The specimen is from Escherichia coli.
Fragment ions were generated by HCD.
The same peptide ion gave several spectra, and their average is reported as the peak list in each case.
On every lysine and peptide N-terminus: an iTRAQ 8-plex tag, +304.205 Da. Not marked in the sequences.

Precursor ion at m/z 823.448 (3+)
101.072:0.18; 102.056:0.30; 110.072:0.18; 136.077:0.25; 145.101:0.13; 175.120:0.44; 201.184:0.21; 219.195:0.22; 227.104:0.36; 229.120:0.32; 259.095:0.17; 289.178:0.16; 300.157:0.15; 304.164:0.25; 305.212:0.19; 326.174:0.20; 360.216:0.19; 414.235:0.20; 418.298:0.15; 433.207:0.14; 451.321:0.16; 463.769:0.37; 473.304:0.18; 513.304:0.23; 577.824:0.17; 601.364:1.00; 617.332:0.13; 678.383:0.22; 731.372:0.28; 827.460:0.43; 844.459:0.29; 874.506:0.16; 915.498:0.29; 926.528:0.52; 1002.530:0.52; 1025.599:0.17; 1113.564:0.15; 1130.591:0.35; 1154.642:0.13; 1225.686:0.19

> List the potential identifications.
PAQPEVVEALQSALNALEER (almost certain, 99%)

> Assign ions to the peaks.
175.120 y1; 304.164 y2; 433.207 y3; 617.332 y5; 731.372 y6; 844.459 y7; 915.498 y8; 1002.530 y9; 1130.591 y10; 473.304 b2; 601.364 b3; 827.460 b5; 926.528 b6; 1025.599 b7; 1154.642 b8; 1225.686 b9; 1113.564 y10-17; 227.104 int(PE); 229.120 int(EV); 259.095 int(EE); 300.157 int(VEA); 326.174 int(PEV); 101.072 Imm-Q; 102.056 Imm-E; 305.212 cleaved tag

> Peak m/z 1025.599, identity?
The ion at m/z 1025.599 is b7, corresponding to the first 7 residues (PAQPEVV), charge 1+.

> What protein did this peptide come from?
Miniconductance mechanosensitive channel MscM (mscM, P39285), residues 40 to 59.

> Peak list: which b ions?
b2, b3, b5, b6, b7, b8 and b9.

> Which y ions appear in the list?
y1, y2, y3, y5, y6, y7, y8, y9 and y10.